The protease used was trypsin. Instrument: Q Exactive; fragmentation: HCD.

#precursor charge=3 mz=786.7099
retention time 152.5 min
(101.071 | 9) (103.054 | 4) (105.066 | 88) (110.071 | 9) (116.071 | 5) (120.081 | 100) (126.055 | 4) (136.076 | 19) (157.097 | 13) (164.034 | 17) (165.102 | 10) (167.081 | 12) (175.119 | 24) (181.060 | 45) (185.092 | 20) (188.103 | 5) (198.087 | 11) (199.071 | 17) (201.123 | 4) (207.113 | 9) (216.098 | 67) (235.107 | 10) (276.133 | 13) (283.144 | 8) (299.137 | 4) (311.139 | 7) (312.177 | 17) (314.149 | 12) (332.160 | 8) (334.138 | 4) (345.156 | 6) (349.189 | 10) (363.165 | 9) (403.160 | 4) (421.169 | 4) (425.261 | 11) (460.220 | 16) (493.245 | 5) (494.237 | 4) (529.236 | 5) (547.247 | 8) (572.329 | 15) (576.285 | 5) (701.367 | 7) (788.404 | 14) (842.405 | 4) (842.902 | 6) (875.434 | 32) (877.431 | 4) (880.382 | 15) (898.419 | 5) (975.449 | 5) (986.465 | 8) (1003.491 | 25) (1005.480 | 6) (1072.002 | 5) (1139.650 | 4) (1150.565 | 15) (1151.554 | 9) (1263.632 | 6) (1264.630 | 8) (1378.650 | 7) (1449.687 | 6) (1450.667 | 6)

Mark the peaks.
y1 +R: 175.119
y2 +H: 312.177
y3 +I: 425.261
y4 +F: 572.329
y5 +E: 701.367
y6 +S: 788.404
y7 +S: 875.434
y8 +Q: 1003.491
y9 +F: 1150.565
y10 +L: 1263.632
y11 +D: 1378.650
y12 +A: 1449.687
y14(2+) +SF: 842.405
y18(2+): 1072.002
b2 +SQ: 216.098
b5 +PSF: 547.247
y8-NH3: 986.465
y8-H2O(2+): 493.245
b2-H2O: 198.087
b2-NH3: 199.071
b5-H2O: 529.236
a2: 188.103
internal PS-CO: 157.097
internal PS-H2O: 167.081
internal PS: 185.092
internal SF-CO: 207.113
internal SF: 235.107
internal FQ: 276.133
internal PSF-H2O: 314.149
internal PSF: 332.160
internal FAD: 334.138
internal SFQ-H2O: 345.156
internal SFQ: 363.165
internal SFAD: 421.169
internal QPSF: 460.220
imm Q: 101.071
imm H: 110.071
imm F: 120.081
y14(2+) iso1: 842.902
y10 iso1: 1264.630

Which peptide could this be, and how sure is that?
SQPSFQSFADLFQSSEFIHR [0.99]

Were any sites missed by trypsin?
Zero.

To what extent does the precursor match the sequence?
The theoretical value, m/z 786.7098, yields a relative error of +0.1 ppm.

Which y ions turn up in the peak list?
y1, y2, y3, y4, y5, y6, y7, y8, y9, y10, y11, y12, y14 and y18.